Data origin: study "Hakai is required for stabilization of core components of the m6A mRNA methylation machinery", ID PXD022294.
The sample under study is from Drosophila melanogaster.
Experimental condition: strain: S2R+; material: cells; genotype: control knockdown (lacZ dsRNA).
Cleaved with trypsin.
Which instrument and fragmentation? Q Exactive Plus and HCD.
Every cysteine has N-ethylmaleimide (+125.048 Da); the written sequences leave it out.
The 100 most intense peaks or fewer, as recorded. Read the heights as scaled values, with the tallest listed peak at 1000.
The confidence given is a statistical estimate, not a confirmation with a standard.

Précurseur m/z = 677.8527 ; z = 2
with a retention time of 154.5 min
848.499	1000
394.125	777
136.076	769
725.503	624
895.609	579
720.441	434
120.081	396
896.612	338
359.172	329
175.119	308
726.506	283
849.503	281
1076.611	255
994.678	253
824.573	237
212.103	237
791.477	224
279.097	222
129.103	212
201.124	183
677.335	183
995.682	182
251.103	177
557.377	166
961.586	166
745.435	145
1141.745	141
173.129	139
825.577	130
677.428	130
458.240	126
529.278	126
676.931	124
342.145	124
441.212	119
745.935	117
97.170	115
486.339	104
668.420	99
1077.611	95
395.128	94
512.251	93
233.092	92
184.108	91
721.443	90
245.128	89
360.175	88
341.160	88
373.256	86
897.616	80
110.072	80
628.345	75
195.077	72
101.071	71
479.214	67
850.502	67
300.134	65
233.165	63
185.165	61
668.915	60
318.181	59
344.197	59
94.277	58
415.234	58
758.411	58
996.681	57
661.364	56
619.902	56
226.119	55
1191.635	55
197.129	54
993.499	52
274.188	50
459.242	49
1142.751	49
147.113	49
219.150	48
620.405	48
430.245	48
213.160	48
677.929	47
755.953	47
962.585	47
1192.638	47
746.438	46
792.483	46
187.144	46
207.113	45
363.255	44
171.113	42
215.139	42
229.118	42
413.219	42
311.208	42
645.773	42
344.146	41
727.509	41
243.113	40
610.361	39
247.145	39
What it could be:
1) YDDLGAYAIVVR | almost certain, 99%
Modifications: none
Calculated monoisotopic mass: 1353.6929 Da
Precursor error: -1.5 ppm
Bonds covered: 11 of 11
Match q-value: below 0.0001
Residues whose order the peaks leave open: none
Matched peaks: 136.076 imm Y; 175.119 y1; 251.103 a2; 274.188 y2; 279.097 b2; 344.146 int DDL; 373.256 y3; 394.125 b3; 395.128 b3+i; 486.339 y4; 557.377 y5; 720.441 y6; 721.443 y6+i; 791.477 y7; 792.483 y7+i; 848.499 y8; 849.503 y8+i; 850.502 y8+2i; 961.586 y9; 962.585 y9+i; 1076.611 y10; 1077.611 y10+i; 1191.635 y11; 1192.638 y11+i
Another precursor seems to contribute: NPFVAVPIVLKR (2+, m/z 676.92): 212.103 b2; 359.172 b3; 458.240 b4; 529.278 b5; 628.345 b6; 725.503 y6; 824.573 y7; 895.609 y8; 994.678 y9; 1141.745 y10